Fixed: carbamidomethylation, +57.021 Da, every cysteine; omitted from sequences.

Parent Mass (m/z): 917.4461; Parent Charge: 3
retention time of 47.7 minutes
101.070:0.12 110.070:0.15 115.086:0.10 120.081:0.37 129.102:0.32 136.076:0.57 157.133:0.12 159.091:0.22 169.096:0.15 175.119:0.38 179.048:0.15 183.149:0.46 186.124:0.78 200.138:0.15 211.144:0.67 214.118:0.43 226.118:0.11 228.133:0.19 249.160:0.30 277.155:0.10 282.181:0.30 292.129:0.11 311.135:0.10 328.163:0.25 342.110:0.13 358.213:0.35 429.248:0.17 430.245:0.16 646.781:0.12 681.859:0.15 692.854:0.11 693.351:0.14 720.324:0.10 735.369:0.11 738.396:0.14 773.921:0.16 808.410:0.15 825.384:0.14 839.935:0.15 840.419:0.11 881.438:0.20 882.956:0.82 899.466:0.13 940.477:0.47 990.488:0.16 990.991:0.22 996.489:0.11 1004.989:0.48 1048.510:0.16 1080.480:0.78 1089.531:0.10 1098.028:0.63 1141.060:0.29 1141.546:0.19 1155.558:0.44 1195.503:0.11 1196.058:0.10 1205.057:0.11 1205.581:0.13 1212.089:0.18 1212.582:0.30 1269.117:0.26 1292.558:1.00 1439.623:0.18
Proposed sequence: NVNLDWEDSMALGCTTVIERGTLR
Match probability: 90%
Modified residues: only the fixed ones | Precursor mass error: +0.0 ppm | Intensity explained: 40% | Bonds covered: 11 of 23 | Measured neutral mass: 2749.316 Da | Order not fixed by the main ion series: N1-V2, S9-M10, G13-L23
Assignments: [(882.956, "y16^2"), (186.124, "a2"), (1098.028, "y19^2"), (1004.989, "y18^2"), (940.477, "y17^2"), (1155.558, "y20^2"), (214.118, "b2"), (175.119, "y1"), (1212.582, "y21^2 iso1"), (1269.117, "y22^2"), (328.163, "b3"), (159.091, "imm W"), (1212.089, "y21^2"), (429.248, "y4-NH3"), (773.921, "y14^2"), (681.859, "y12^2"), (738.396, "y13^2"), (996.489, "y18-NH3^2"), (1089.531, "y19-NH3^2"), (311.135, "b3-NH3")]

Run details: Sample details: run type: standard. Precursor fragmentation: HCD. Origin: chemical peptide synthesis.